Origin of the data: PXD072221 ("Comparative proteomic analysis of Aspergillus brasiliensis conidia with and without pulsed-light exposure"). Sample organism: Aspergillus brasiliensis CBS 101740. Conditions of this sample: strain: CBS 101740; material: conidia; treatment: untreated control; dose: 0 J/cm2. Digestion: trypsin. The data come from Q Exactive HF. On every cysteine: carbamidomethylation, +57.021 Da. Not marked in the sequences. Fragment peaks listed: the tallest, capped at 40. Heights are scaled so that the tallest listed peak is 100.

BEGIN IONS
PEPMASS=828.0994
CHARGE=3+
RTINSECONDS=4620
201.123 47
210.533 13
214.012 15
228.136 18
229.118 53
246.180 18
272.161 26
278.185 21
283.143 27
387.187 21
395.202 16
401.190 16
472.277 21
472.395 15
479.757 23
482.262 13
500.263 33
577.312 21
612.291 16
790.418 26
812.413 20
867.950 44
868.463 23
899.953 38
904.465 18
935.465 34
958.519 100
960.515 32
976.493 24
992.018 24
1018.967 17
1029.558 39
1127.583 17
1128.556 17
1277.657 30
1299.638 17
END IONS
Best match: no confident match
Observed mass: 2481.276 Da